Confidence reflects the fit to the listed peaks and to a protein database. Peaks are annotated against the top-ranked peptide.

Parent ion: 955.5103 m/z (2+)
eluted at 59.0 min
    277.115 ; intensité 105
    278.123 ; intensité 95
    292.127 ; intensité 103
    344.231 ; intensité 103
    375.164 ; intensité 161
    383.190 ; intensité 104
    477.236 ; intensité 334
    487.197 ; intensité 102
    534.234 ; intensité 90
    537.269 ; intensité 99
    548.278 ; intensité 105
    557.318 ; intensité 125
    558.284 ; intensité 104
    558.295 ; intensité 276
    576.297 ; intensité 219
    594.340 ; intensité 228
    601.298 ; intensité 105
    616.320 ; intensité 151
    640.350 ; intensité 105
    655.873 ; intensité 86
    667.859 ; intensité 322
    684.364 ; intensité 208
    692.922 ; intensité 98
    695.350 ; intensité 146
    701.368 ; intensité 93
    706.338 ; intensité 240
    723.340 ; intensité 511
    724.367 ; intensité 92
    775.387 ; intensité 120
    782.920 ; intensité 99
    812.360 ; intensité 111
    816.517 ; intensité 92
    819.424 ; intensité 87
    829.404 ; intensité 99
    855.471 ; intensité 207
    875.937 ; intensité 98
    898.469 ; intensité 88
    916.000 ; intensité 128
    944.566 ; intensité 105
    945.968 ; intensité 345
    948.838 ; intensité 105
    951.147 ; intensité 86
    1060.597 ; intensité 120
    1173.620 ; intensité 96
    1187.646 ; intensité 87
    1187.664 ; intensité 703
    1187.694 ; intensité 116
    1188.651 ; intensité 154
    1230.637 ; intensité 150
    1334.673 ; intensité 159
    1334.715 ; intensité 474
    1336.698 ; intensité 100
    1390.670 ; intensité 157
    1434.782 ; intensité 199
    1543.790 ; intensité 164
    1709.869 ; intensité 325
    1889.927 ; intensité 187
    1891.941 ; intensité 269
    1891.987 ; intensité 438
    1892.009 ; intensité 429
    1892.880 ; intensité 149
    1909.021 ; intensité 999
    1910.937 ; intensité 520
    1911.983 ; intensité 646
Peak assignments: 1187.664 (y10) | 594.340 (y10 2+) | 1334.715 (y11 +M[Oxidation]) | 667.859 (y11 2+) | 1709.869 (y14 +FEV) | 477.236 (b4) | 576.297 (b5 +V) | 723.340 (b6 +M[Oxidation]) | 558.295 (b5-H2O) | 695.350 (a6)
First choice: SIFEVM[Oxidation]PFENELVIVK (good)
PTMs: oxidation on M6; Monoisotopic mass: 1908.9907 Da; Precursor error: +8.0 ppm; Explained intensity: 27%; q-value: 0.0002; Protein match: Bifunctional NAD pyrophosphatase/5'-nucleotidase (D1632_15835, A0A3M7L8C7); Protein positions: 129-144; Organism: Chryseobacterium nematophagum; Precursor neutral mass: 1909.006 Da; Residues the ladder does not order: S1-I2, F3-E4, P7-K16

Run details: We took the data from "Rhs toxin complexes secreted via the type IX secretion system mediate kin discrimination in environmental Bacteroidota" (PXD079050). Sample: Chryseobacterium nematophagum. Sample details: material: culture supernatant (secreted proteins); time: overnight culture; extract: TCA precipitation. Proteins were proteolysed with trypsin. Measurements were performed with timsTOF HT as the instrument.